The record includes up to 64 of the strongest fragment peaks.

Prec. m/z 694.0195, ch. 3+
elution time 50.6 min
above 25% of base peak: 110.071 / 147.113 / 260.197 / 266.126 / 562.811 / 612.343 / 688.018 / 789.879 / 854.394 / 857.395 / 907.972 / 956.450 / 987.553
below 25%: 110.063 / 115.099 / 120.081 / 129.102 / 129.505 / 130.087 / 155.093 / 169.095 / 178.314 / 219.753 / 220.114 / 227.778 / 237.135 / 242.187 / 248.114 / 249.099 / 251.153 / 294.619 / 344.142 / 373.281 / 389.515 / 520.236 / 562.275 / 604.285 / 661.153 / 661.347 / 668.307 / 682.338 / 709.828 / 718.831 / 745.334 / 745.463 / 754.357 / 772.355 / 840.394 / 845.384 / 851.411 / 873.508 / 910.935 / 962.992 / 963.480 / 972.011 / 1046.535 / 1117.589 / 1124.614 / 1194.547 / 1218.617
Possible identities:
  HQTFVEDVHNQTAAEILK	99%
Modified residues: none
Chemical formula: C91H142N26O30
Monoisotopic mass: 2079.0385 Da
Intensity explained: 77%
Cleavages seen: 13 of 17
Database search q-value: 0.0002
Order not fixed by the main ion series: T3-D7
Peak labels: 110.07 imm(H), 120.08 imm(F), 129.10 y1-H2O+, 130.09 y1-NH3+, 147.11 y1+, 237.14 internal-VH, 242.19 y2-H2O+, 248.11 b2-H2O+, 249.10 b2-NH3+, 260.20 y2+, 266.13 b2+, 373.28 y3+, 562.81 y10++, 604.29 b10++, 612.34 y11++, 661.35 y12-NH3++, 668.31 b11++, 688.02 parent-H2O+++, 709.83 b12-H2O++, 718.83 b12++, 754.36 b13++, 789.88 b14++, 845.38 b15-H2O++, 854.39 b15++, 857.40 b7+, 873.51 y8+, 907.97 y16++, 910.94 b16++, 956.45 b8+, 962.99 y17-H2O++, 963.48 y17-NH3++, 972.01 y17++, 987.55 y9+, 1124.61 y10+

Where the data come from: Organisms in this study: Yarrowia lipolytica and Rhodotorula toruloides. Sample conditions: strain: IFO0880; material: cells; method: label-free data-dependent acquisition, Orbitrap Fusion Lumos. Peptides were generated by digestion with trypsin. Peptides were fragmented with HCD.